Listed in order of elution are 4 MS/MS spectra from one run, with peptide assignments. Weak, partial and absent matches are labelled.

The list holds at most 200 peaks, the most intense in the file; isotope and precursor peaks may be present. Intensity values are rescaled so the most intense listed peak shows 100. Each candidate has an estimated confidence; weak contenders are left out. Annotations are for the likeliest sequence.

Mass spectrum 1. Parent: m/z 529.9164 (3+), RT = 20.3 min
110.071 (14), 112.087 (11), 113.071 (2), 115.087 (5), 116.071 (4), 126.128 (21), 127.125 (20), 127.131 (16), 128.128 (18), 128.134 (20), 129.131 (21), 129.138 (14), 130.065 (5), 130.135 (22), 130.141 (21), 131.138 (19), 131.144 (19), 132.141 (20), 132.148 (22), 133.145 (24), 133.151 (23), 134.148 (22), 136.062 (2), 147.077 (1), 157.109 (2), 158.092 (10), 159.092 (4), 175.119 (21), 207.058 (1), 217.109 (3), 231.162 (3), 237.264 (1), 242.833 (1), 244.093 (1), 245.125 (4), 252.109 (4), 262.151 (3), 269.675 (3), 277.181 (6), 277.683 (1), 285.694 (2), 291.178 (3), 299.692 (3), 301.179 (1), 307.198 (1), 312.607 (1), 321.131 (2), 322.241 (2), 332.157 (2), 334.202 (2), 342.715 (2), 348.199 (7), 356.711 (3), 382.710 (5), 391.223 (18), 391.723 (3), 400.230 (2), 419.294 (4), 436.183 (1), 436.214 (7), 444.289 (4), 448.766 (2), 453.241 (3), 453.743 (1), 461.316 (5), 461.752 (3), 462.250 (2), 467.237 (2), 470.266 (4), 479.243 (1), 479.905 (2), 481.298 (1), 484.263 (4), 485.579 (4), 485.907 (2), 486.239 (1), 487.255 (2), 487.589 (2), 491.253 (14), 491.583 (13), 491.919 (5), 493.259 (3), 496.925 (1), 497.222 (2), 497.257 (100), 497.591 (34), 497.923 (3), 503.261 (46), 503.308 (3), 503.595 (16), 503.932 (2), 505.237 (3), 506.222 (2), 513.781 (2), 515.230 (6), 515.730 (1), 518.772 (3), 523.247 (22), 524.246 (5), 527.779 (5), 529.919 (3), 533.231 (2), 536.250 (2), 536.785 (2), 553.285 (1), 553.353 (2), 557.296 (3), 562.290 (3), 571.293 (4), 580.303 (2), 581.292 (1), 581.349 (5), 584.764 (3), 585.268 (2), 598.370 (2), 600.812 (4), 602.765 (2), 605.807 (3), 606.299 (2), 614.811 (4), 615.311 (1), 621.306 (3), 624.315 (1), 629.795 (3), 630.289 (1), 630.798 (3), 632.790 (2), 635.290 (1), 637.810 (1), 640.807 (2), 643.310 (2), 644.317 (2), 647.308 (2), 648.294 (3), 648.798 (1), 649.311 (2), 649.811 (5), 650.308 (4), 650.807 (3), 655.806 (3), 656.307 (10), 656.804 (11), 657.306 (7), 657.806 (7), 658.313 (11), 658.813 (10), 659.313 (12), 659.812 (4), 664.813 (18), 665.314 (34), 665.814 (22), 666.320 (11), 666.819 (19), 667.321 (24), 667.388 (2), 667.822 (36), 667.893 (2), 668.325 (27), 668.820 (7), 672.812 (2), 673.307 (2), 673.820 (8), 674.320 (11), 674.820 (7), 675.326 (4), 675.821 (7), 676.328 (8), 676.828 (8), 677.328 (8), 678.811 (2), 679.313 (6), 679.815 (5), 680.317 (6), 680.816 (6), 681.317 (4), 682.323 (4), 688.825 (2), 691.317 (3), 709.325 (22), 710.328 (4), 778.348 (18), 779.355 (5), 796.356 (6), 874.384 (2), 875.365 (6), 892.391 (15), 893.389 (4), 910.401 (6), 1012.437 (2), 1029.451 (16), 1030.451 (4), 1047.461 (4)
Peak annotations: 175.119 [y1]; 262.151 [y2]; 436.214 [y4]; 523.247 [y5]; 709.325 [y6]; 461.316 [b1]; 231.162 [b1++]; 598.370 [b2]; 299.692 [b2++]; 356.711 [b3++]; 157.109 [y1-H2O]; 158.092 [y1-NH3]; 245.125 [y2-NH3]; 332.157 [y3-NH3]; 505.237 [y5-H2O]; 506.222 [y5-NH3]; 691.317 [y6-H2O]; 778.348 [y7-H3PO4]; 892.391 [y8-H3PO4]; 1029.451 [y9-H3PO4]; 515.230 [y9-H3PO4++]; 581.349 [b2-NH3]; 291.178 [b2-NH3++]; 348.199 [b3-NH3++]; 391.223 [b4-H3PO4++]; 484.263 [b5-H3PO4++]; 527.779 [b6-H3PO4++]; 571.293 [b7-H3PO4++]; 614.811 [b8-H3PO4++]; 497.257 [p-H3PO4+++]; 529.919 [p+++]; 252.109 [HN internal]; 110.071 [immonium H]; 112.087 [immonium R-NH3]; 159.092 [immonium W]; 126.128 [reporter]; 127.125 [reporter]; 127.131 [reporter]; 128.128 [reporter]; 128.134 [reporter]; 129.131 [reporter]; 129.138 [reporter]; 130.135 [reporter]; 130.141 [reporter]; 131.138 [reporter]; 131.144 [reporter]; 132.141 [reporter]; 132.148 [reporter]; 133.145 [reporter]; 133.151 [reporter]; 134.148 [reporter]; 391.723 [b4-H3PO4++ 13C]; 497.591 [p-H3PO4+++ 13C]; 497.923 [p-H3PO4+++ 13C2]; 515.730 [y9-H3PO4++ 13C]; 524.246 [y5 13C]; 615.311 [b8-H3PO4++ 13C]; 710.328 [y6 13C]; 779.355 [y7-H3PO4 13C]; 893.389 [y8-H3PO4 13C]; 1030.451 [y9-H3PO4 13C]
Candidates, best first:
  [+304.2071]-RHNS[+79.9663]WSSSSR | firm, 99%
Formula: C56[13C]7H100N21[15N]2O23P; Share of listed intensity explained: 52%; Protein: Enhancer of mRNA-decapping protein 3 (EDC3, Q96F86); Observed mass: 1586.727 Da; Stretches of unproven order: none

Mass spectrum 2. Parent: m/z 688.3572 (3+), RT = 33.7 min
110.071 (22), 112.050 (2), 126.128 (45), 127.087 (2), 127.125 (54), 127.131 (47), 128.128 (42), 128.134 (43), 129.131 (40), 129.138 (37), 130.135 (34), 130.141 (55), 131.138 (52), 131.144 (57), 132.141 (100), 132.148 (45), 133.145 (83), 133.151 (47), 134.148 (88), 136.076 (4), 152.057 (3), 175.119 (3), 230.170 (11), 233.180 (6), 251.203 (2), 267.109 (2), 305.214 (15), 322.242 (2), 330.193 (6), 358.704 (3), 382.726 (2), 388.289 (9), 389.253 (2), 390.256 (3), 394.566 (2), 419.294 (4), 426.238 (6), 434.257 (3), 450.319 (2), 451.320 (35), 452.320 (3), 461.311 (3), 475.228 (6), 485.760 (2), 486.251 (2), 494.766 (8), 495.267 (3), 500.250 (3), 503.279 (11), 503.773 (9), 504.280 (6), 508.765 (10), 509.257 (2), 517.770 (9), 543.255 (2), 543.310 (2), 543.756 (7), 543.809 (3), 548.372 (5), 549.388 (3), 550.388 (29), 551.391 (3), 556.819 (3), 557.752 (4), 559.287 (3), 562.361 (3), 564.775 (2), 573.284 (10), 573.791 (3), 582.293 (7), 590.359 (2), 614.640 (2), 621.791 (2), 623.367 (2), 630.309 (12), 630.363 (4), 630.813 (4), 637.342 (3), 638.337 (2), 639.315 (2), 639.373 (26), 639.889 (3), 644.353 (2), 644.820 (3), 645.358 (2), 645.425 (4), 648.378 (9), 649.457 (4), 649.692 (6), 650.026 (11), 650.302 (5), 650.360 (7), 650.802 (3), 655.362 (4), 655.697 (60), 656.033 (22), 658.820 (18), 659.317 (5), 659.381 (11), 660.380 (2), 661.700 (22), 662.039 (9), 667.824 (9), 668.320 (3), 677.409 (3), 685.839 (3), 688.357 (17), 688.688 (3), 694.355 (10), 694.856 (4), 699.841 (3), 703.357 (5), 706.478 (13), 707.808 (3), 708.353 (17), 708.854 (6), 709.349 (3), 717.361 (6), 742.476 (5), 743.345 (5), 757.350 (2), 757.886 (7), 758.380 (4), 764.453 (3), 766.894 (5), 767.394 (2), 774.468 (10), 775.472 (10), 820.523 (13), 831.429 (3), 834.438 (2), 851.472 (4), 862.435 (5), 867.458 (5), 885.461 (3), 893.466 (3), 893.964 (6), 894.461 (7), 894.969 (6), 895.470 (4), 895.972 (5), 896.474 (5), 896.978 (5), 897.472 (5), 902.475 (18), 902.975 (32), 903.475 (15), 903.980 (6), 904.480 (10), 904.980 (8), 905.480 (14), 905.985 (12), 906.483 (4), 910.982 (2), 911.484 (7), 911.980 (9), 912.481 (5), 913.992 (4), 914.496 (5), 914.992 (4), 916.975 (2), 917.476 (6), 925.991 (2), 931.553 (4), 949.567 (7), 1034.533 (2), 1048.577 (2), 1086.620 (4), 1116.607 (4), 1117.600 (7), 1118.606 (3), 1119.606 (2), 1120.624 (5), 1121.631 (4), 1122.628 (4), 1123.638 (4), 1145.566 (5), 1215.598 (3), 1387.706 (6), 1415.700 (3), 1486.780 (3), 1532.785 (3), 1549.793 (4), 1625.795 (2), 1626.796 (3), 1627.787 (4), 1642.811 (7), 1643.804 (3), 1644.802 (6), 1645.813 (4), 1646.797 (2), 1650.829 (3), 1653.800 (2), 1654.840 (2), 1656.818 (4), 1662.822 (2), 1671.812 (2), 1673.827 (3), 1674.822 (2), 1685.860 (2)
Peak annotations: 451.320 [y1]; 550.388 [y2]; 649.457 [y3]; 706.478 [y4]; 820.523 [y5]; 949.567 [y6]; 1086.620 [y7]; 543.809 [y7++]; 461.311 [b1]; 590.359 [b2]; 757.350 [b3]; 557.752 [b6++]; 707.808 [b9++]; 931.553 [y6-H2O]; 659.381 [b3-H3PO4]; 330.193 [b3-H3PO4++]; 358.704 [b4-H3PO4++]; 508.765 [b6-H3PO4++]; 1145.566 [b7-H3PO4]; 573.284 [b7-H3PO4++]; 630.309 [b8-H3PO4++]; 658.820 [b9-H3PO4++]; 1415.700 [b10-H3PO4]; 708.353 [b10-H3PO4++]; 757.886 [b11-H3PO4++]; 562.361 [a2]; 655.697 [p-H3PO4+++]; 688.357 [p+++]; 110.071 [immonium H]; 136.076 [immonium Y]; 305.214 [whole tag]; 126.128 [reporter]; 127.125 [reporter]; 127.131 [reporter]; 128.128 [reporter]; 128.134 [reporter]; 129.131 [reporter]; 129.138 [reporter]; 130.135 [reporter]; 130.141 [reporter]; 131.138 [reporter]; 131.144 [reporter]; 132.141 [reporter]; 132.148 [reporter]; 133.145 [reporter]; 133.151 [reporter]; 134.148 [reporter]; 452.320 [y1 13C]; 551.391 [y2 13C]; 573.791 [b7-H3PO4++ 13C]; 630.813 [b8-H3PO4++ 13C]; 656.033 [p-H3PO4+++ 13C]; 659.317 [b9-H3PO4++ 13C]; 660.380 [b3-H3PO4 13C]; 688.688 [p+++ 13C]; 708.854 [b10-H3PO4++ 13C]; 709.349 [b10-H3PO4++ 13C2]
Candidates, best first:
  [+304.2071]-RES[+79.9663]GYHENGVVK[+304.2071] | firm, 99%
Formula: C74[13C]14H142N21[15N]4O29P; Share of listed intensity explained: 64%; Protein: Translocating chain-associated membrane protein 2 (TRAM2, Q15035); Observed mass: 2062.050 Da; Stretches of unproven order: G4-Y5

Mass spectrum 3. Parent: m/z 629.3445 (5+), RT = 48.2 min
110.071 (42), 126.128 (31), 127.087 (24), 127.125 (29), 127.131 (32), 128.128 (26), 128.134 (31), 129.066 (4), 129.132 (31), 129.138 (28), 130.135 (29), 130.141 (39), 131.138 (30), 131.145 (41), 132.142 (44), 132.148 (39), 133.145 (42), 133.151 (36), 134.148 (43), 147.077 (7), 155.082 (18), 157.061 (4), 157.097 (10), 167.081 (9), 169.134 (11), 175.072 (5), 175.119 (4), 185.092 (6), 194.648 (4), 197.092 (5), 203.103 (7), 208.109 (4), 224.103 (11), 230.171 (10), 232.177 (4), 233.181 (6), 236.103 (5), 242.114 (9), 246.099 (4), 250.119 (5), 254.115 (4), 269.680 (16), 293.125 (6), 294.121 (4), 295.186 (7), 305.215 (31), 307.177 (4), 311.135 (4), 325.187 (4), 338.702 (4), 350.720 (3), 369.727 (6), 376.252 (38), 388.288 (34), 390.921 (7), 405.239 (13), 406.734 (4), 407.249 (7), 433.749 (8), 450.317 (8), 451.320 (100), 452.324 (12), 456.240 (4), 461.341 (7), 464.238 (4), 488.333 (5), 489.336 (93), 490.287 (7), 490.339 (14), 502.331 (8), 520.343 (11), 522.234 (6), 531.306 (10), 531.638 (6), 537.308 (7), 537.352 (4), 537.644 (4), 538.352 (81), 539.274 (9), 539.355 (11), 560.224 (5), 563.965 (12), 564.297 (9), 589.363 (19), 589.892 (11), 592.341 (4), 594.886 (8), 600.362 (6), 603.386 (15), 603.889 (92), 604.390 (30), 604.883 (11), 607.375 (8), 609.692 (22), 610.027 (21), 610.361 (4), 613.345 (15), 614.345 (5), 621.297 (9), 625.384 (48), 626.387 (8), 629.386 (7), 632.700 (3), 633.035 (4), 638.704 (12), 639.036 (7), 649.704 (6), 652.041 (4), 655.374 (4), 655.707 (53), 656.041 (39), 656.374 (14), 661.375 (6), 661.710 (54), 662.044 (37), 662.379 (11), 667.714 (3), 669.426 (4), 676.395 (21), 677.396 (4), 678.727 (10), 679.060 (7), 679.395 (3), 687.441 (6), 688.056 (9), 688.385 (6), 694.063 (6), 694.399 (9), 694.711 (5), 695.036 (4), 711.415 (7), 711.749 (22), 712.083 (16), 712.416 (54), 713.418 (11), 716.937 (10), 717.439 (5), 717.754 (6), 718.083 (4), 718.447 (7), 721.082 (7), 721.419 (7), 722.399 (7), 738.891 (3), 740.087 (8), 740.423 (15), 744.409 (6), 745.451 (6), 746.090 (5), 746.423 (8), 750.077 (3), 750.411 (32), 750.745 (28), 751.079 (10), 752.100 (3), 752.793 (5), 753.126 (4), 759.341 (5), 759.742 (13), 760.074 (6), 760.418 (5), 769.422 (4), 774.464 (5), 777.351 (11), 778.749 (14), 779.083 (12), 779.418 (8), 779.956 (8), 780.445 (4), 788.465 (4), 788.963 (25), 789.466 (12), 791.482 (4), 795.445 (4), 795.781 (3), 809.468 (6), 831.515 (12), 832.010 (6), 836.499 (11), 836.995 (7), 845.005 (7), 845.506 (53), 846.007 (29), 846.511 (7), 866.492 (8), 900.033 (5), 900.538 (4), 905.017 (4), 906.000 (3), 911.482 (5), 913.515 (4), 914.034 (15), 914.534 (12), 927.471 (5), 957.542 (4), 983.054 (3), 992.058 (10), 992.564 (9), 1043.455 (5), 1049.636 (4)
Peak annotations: 451.320 [y1]; 538.352 [y2]; 269.680 [y2++]; 625.384 [y3]; 712.416 [y4]; 809.468 [y5]; 405.239 [y5++]; 866.492 [y6]; 433.749 [y6++]; 376.252 [b1]; 489.336 [b2]; 687.441 [b4]; 774.464 [b5]; 603.889 [b6++]; 716.937 [b8++]; 745.451 [b9++]; 788.963 [b10++]; 845.506 [b11++]; 914.034 [b12++]; 609.692 [b12+++]; 957.542 [b13++]; 638.704 [b13+++]; 759.742 [b16+++]; 778.749 [b17+++]; 520.343 [y2-H2O]; 607.375 [y3-H2O]; 694.399 [y4-H2O]; 669.426 [b4-H2O]; 594.886 [b6-H2O++]; 779.956 [b10-H2O++]; 780.445 [b10-NH3++]; 836.499 [b11-H2O++]; 992.058 [b14-H3PO4++]; 461.341 [a2]; 127.087 [GP-CO internal]; 147.077 [SS-CO internal]; 155.082 [GP internal]; 157.061 [SS-H2O internal]; 157.097 [VG internal]; 167.081 [PS-H2O internal]; 175.072 [SS internal]; 185.092 [PS internal]; 224.103 [GPS-H2O internal]; 242.114 [GPS internal]; 621.297 [PEGSLH internal]; 718.447 [PTSK[+304.2071] internal]; 110.071 [immonium H]; 305.215 [whole tag]; 126.128 [reporter]; 127.125 [reporter]; 127.131 [reporter]; 128.128 [reporter]; 128.134 [reporter]; 129.132 [reporter]; 129.138 [reporter]; 130.135 [reporter]; 130.141 [reporter]; 131.138 [reporter]; 131.145 [reporter]; 132.142 [reporter]; 132.148 [reporter]; 133.145 [reporter]; 133.151 [reporter]; 134.148 [reporter]; 452.324 [y1 13C]; 490.339 [b2 13C]; 539.355 [y2 13C]; 604.390 [b6++ 13C]; 610.027 [b12+++ 13C]; 610.361 [b12+++ 13C2]; 626.387 [y3 13C]; 639.036 [b13+++ 13C]; 713.418 [y4 13C]; 717.439 [b8++ 13C]; 760.074 [b16+++ 13C]; 779.083 [b17+++ 13C]; 779.418 [b17+++ 13C2]; 789.466 [b10++ 13C]; 836.995 [b11-H2O++ 13C]; 846.007 [b11++ 13C]; 846.511 [b11++ 13C2]; 914.534 [b12++ 13C]; 992.564 [b14-H3PO4++ 13C]
Candidates, best first:
  [+304.2071]-ALPTSK[+304.2071]PEGSLHSS[+79.9663]PVGPSSSK[+304.2071] | fair, 80%
  [+304.2071]-ALPTSK[+304.2071]PEGSLHS[+79.9663]SPVGPSSSK[+304.2071] | speculative, 20%
The peaks do not settle the modification site.
Protein: Zinc finger CCCH domain-containing protein 4 (ZC3H4, Q9UPT8); Observed mass: 3141.686 Da

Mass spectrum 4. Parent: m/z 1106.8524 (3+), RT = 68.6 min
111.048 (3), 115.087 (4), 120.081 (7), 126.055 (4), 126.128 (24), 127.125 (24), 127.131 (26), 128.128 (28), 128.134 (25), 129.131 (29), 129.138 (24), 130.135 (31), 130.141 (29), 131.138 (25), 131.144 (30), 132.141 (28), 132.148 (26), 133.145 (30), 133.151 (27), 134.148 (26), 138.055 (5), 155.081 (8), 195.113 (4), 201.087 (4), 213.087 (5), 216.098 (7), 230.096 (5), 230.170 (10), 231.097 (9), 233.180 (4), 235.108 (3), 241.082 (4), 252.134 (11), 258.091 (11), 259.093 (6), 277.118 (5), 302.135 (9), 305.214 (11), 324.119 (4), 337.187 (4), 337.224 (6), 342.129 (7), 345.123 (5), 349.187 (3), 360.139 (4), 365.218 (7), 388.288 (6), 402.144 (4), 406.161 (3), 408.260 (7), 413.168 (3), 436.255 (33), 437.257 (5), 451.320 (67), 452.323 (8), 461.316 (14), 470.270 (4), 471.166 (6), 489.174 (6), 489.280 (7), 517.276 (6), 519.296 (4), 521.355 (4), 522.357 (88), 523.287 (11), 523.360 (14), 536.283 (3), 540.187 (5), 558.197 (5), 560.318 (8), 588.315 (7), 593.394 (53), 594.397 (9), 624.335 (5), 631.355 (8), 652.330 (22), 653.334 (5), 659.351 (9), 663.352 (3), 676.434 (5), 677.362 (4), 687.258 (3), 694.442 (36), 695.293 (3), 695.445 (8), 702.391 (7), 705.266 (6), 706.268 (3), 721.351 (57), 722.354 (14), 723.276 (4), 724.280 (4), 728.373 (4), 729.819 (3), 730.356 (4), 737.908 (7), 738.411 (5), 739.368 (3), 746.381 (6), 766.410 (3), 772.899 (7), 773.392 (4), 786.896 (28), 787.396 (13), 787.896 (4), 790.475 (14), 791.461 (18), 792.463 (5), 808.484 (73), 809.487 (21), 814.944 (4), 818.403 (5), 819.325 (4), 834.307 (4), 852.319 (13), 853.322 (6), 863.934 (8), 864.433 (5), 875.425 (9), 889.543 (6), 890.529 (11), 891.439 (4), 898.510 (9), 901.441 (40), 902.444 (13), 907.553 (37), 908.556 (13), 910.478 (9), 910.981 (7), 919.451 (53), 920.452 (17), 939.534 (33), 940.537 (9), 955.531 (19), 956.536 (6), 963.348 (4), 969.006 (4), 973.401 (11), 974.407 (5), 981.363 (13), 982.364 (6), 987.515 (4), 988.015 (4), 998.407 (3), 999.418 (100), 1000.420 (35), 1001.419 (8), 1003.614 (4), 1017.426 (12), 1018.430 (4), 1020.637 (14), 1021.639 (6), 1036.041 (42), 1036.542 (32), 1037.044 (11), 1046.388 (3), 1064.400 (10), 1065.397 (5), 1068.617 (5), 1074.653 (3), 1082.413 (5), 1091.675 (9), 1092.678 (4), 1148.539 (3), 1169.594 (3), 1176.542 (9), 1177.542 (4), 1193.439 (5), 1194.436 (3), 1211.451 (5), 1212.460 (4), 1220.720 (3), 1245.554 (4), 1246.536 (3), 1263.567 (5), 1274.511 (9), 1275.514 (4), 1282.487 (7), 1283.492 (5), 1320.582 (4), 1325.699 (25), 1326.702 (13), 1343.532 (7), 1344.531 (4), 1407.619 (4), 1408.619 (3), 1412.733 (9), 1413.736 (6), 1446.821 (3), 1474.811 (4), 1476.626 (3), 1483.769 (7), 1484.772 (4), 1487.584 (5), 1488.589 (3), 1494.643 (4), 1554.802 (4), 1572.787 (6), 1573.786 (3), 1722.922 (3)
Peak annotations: 451.320 [y1]; 522.357 [y2]; 593.394 [y3]; 694.442 [y4]; 808.484 [y5]; 907.553 [y6]; 1020.637 [y7]; 1091.675 [y8]; 1220.720 [y9]; 436.255 [b1]; 523.287 [b2]; 652.330 [b3]; 819.325 [b4]; 1017.426 [b6]; 1274.511 [b8]; 676.434 [y4-H2O]; 790.475 [y5-H2O]; 791.461 [y5-NH3]; 889.543 [y6-H2O]; 890.529 [y6-NH3]; 1003.614 [y7-NH3]; 1074.653 [y8-NH3]; 721.351 [b4-H3PO4]; 818.403 [b5-H3PO4]; 919.451 [b6-H3PO4]; 999.418 [b6-H2O]; 1176.542 [b8-H3PO4]; 1263.567 [b9-H3PO4]; 1343.532 [b9-H2O]; 1320.582 [b10-H3PO4]; 1407.619 [b11-H3PO4]; 1487.584 [b11-H2O]; 1494.643 [b12-H3PO4]; 408.260 [a1]; 624.335 [a3]; 201.087 [EA internal]; 213.087 [ET-H2O internal]; 216.098 [NT internal]; 230.096 [PC[+57.0215]-CO internal]; 231.097 [ET internal]; 235.108 [SF internal]; 241.082 [EE-H2O internal]; 258.091 [PC[+57.0215] internal]; 259.093 [EE internal]; 277.118 [FE internal]; 302.135 [TEA internal]; 342.129 [EET-H2O internal]; 345.123 [PC[+57.0215]S internal]; 360.139 [EET internal]; 402.144 [PC[+57.0215]SG internal]; 406.161 [FEE internal]; 489.174 [PC[+57.0215]SGS internal]; 120.081 [immonium F]; 305.214 [whole tag]; 126.128 [reporter]; 127.125 [reporter]; 127.131 [reporter]; 128.128 [reporter]; 128.134 [reporter]; 129.131 [reporter]; 129.138 [reporter]; 130.135 [reporter]; 130.141 [reporter]; 131.138 [reporter]; 131.144 [reporter]; 132.141 [reporter]; 132.148 [reporter]; 133.145 [reporter]; 133.151 [reporter]; 134.148 [reporter]; 437.257 [b1 13C]; 452.323 [y1 13C]; 523.360 [y2 13C]; 594.397 [y3 13C]; 653.334 [b3 13C]; 695.445 [y4 13C]; 722.354 [b4-H3PO4 13C]; 792.463 [y5-NH3 13C]; 809.487 [y5 13C]; 908.556 [y6 13C]; 920.452 [b6-H3PO4 13C]; 1000.420 [b6-H2O 13C]; 1001.419 [b6-H2O 13C2]; 1018.430 [b6 13C]; 1021.639 [y7 13C]; 1092.678 [y8 13C]; 1177.542 [b8-H3PO4 13C]; 1275.514 [b8 13C]; 1344.531 [b9-H2O 13C]; 1408.619 [b11-H3PO4 13C]; 1488.589 [b11-H2O 13C]
Candidates, best first:
  [+304.2071]-MSES[+79.9663]PTPC[+57.0215]SGSSFEETEALVNTAAK[+304.2071] | firm, 99%
Formula: C124[13C]14H223N30[15N]4O53PS2; Share of listed intensity explained: 66%; Protein: Transforming acidic coiled-coil-containing protein 2 (TACC2, O95359); Observed mass: 3317.535 Da; Stretches of unproven order: P5-T6, P7-C8, S9-T16

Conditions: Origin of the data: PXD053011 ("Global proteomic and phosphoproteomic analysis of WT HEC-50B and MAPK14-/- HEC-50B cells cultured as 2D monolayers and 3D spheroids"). The sample is from Homo sapiens. The study asks how 3D spheroid culture, which mimics malignant peritoneal effusion, changes the proteome and phosphoproteome of high grade endometrial carcinoma cells, and whether the kinase MAPK14 (p38a) is needed for these changes. Wild type and MAPK14 knockout HEC-50B cells were grown as 2D monolayers or 3D spheroids for 12 days in biological triplicate, then TMTpro 16plex labelled and pooled. These runs are the phosphopeptide-enriched fractions of the pooled plex. CSK lysis, reduction/alkylation, LysC/trypsin digestion, TMTpro 16plex labelling, pooling, high pH reversed-phase fractionation, Fe-NTA phosphopeptide enrichment; nanoLC on Aurora C18, 100 min gradient, Orbitrap Exploris 480 turboTMTpro, HCD. Experimental condition: strain: HEC-50B; material: cells; time: 12 days culture; extract: phosphopeptides (Fe-NTA enrichment); mixed conditions: wild type and MAPK14 knockout, 2D monolayer and 3D spheroid; fraction: 1. The protease here was trypsin. Acquisition: HCD on Orbitrap Exploris 480.